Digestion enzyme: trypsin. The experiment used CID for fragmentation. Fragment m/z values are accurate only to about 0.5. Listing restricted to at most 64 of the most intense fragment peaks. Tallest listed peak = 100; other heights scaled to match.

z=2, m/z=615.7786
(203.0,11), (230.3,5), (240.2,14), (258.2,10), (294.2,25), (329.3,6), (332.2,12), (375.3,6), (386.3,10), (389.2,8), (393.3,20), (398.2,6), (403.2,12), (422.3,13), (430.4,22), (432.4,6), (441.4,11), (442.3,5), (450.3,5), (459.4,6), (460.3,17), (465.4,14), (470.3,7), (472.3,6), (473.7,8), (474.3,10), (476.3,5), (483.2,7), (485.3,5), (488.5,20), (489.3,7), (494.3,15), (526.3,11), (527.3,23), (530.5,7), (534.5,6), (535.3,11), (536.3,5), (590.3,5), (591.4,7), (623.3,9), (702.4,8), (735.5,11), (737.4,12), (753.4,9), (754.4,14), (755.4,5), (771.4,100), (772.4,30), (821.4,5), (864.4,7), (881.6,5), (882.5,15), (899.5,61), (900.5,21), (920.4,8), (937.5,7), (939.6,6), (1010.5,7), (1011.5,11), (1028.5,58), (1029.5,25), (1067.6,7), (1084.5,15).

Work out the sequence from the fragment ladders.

Precursor record: m/z 615.7786 | charge 2+ | neutral mass 1229.543 Da.

The y series goes from the C-terminus, and its starting value is water plus a proton (19.018):
y2 294.2: +275.2 = possibly C(+57.02) + D, or F + K/Q, or K/Q + M(+15.99)
y3 393.3: +99.1 = V
y4 494.3: +101.0 = T
y6 771.4: +277.1 = possibly N + Y
y7 899.5: +128.1 = K/Q
y8 1028.5: +129.0 = E
The whole peptide (MH+) lies 202.0 above the last y ion, matching possibly A + M, or D + S, or T + T

Beginning at a proton (1.007), read the b ions from the N-terminus:
b2 203.0: +202.0 = possibly A + M, or D + S, or T + T
b3 332.2: +129.2 = E
b4 460.3: +128.1 = K/Q
b5 623.3: +163.0 = Y
b6 737.4: +114.1 = N
b8 937.5: +200.1 = possibly A + E, or L/I + S, or T + V
b9 1084.5: +147.0 = a mass that would fit F, or M(+15.99)
End of the b ladder to MH+ - H2O: 128.0 = K/Q

These steps get as far as <202.0>E(K/Q)YNTV<147.0>(K/Q), leaving the gaps open.

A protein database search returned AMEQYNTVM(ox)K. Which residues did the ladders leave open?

AM weighs 202.078, for the gap of 202.0.
M(ox) weighs 147.035, for the gap of 147.0.
The peptide's calculated mass is 1229.542 Da.

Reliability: 99%
Annotated peaks: y6 = 771.4 | y7 = 899.5 | y8 = 1028.5 | y6 M+1 = 772.4 | y8 M+1 = 1029.5 | y2 = 294.2 | y7 M+1 = 900.5 | y3 = 393.3 | b4 = 460.3 | y4 = 494.3 | y7-NH3 = 882.5 | b9 = 1084.5 | y6-NH3 = 754.4 | b3 = 332.2 | b6 = 737.4 | b2 = 203.0 | y8-NH3 = 1011.5 | y7-H2O++ = 441.4 | y6++ = 386.3 | b5 = 623.3 | y6-H2O = 753.4 | b8-NH3 = 920.4 | y8-H2O = 1010.5 | b8 = 937.5 | y5-NH3 = 591.4 | b9-NH3 = 1067.6 | y3-H2O = 375.3 | b7-NH3 = 821.4 | y5-H2O = 590.3 | y7-H2O = 881.6 | y6-NH3 M+1 = 755.4 | y4-H2O = 476.3 | y7++ = 450.3